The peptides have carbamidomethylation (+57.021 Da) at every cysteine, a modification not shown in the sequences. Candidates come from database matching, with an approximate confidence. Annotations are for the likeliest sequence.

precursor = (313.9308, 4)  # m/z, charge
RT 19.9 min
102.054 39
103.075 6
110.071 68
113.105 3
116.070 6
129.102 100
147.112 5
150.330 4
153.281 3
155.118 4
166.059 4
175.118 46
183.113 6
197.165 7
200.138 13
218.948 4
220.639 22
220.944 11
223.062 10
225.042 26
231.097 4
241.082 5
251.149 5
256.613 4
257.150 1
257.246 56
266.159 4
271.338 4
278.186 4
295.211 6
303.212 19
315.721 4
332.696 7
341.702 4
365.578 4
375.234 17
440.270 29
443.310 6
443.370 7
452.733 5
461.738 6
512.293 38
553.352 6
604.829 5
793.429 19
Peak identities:
- 175.118: y1
- 303.212: y2
- 440.270: y3
- 220.639: y3 2+
- 553.352: y4
- 341.702: y5 2+
- 200.138: b2
- 332.696: y5-H2O 2+
- 793.429: y6-H2O
- 461.738: y7-H2O 2+
- 183.113: b2-NH3
- 295.211: b3-H2O
- 102.054: immonium E
- 110.071: immonium H
Putative IDs: {"KALEEELHKR": "99%"}
Modifications: none; Formula: C54H93N17O17; Matched intensity: 44%; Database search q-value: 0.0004; Neutral mass: 1251.694 Da; Residues the ladder does not order: K1-A2, L3-E5

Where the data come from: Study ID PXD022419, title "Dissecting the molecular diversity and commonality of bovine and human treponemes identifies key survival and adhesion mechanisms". Conditions of this sample: material: cell pellet. The proteins had been digested by trypsin. The experiment used Q Exactive as its mass spectrometer.